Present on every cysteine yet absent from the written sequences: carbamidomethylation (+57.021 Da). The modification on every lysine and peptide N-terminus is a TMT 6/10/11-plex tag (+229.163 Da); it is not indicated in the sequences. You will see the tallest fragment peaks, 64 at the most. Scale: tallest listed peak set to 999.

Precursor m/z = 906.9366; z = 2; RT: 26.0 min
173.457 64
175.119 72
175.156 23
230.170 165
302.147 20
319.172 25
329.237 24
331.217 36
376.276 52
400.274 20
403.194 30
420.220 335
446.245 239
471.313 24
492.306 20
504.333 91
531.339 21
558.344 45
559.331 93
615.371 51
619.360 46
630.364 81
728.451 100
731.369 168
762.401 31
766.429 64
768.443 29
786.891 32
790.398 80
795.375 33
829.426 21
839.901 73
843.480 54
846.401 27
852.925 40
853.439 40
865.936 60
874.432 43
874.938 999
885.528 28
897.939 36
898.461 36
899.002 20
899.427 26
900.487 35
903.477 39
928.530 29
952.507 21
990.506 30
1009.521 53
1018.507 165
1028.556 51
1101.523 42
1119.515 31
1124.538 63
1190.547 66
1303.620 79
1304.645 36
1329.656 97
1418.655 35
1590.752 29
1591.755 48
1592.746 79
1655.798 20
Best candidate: TDIACLDM[Oxidation]LDTGSR (high, 99%)
PTMs: oxidation on M8
Molecular formula: C70[13C]4H126N19[15N]O28S2
Monoisotopic mass: 1811.8596 Da
Share of listed intensity explained: 63%
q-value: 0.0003
Labelled peaks:
175.12: y(1)
230.17: cleaved tag
302.15: y(3)-17
319.17: y(3)
331.22: b(1)
403.19: y(4)-17
420.22: y(4)
446.25: b(2)
531.34: a(3)
559.33: b(3)
630.36: b(4)
731.37: y(7)-64
762.40: a(5)
790.40: b(5)
795.38: y(7)
874.94: precursor-64(2+)
897.94: precursor-18(2+)
903.48: b(6)
990.51: a(7)
1018.51: b(7)
1119.52: y(10)-64
1190.55: y(11)-64
1329.66: b(10)-64
1418.66: y(13)-64

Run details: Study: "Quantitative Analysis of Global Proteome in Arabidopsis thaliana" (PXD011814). The sample under study is from Arabidopsis thaliana. Quantitative proteomics of Arabidopsis thaliana seedlings comparing the gr1 mutant with wild type. Samples were TMT 6-plex labelled, pooled and fractionated by high pH reverse-phase HPLC, so each run is one fraction of the mixed sample. The sample: material: seedling. The protease used was trypsin. Note that the data were acquired on Q Exactive with HCD fragmentation.